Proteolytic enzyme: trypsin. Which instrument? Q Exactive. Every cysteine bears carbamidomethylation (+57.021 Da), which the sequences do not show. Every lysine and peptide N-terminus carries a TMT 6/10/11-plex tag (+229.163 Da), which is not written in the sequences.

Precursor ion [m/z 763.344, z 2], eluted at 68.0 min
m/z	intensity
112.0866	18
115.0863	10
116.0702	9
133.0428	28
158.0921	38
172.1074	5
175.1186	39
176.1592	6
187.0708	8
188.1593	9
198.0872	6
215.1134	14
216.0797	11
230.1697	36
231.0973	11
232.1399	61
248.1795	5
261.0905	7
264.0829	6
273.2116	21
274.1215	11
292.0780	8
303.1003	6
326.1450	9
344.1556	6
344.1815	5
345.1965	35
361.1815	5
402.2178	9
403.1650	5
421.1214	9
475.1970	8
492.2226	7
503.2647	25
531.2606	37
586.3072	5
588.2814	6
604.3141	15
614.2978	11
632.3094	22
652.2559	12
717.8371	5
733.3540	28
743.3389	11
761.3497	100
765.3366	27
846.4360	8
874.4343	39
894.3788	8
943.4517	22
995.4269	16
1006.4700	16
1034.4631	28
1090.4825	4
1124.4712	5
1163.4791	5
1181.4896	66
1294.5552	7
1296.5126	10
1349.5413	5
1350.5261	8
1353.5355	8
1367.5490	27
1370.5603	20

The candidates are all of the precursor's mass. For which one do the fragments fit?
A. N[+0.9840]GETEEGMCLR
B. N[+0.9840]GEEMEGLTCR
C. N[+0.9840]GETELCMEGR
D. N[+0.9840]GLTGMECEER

Candidate C, N[+0.9840]GETELCMEGR.

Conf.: 99%
Labelled peaks:
Imm-R-NH3: 112.0866
Imm-C(cam): 133.0428
y1-NH3+: 158.0921
y1+: 175.1186
int GE: 187.0708
y2-NH3+: 215.1134
tag ion: 230.1697
int ET: 231.0973
y2+: 232.1399
int ME: 261.0905
int CM-CO: 264.0829
int LC: 274.1215
int CM: 292.0780
y3-NH3+: 344.1556
int TEL: 344.1815
b1+: 345.1965
y3+: 361.1815
b2+: 402.2178
int ELC: 403.1650
int CME: 421.1214
y4-NH3+: 475.1970
y4+: 492.2226
a3+: 503.2647
b3+: 531.2606
a4+: 604.3141
b4-H2O+: 614.2978
b4+: 632.3094
y5+: 652.2559
a5+: 733.3540
b5-H2O+: 743.3389
b5+: 761.3497
y6+: 765.3366
a6+: 846.4360
b6+: 874.4343
y7+: 894.3788
y8+: 995.4269
a7+: 1006.4700
b7+: 1034.4631
y9+: 1124.4712
y10-H2O+: 1163.4791
y10+: 1181.4896
b9+: 1294.5552